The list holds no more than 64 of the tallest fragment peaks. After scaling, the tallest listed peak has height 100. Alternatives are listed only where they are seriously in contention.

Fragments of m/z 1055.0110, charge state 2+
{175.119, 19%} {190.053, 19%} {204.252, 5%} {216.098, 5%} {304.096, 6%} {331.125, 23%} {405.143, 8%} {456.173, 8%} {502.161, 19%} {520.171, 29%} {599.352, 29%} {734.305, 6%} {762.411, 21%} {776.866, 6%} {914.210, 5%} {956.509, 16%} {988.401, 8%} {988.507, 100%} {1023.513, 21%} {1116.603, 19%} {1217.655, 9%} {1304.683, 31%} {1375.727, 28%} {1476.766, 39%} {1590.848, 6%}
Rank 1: [Acetyl]-M[Oxidation]NTDITASTKPEYPVIDR [99%]
Monoisotopic mass: 2108.0096 Da
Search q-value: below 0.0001
Taxon: Cajanus cajan
Observed mass: 2108.007 Da
Order not fixed by the main ion series: P11-E12, P14-D17
Peak annotations: y1 = 175.119, y5 = 599.352, y6 = 762.411, y8 = 988.507, y9 = 1116.603, y10 = 1217.655, y11 = 1304.683, y12 = 1375.727, y13 = 1476.766, b1 = 190.053, b2 = 304.096, b3 = 405.143, b4 = 520.171, b6 = 734.305, b4-CH4SO = 456.173, b4-H2O = 502.161, internal NT = 216.098, internal NTD = 331.125

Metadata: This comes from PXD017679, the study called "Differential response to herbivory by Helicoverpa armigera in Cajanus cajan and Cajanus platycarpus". Species of origin: Cajanus cajan. Conditions of this sample: material: leaf. Peptides were produced with trypsin as the protease. Instrument | Q Exactive HF.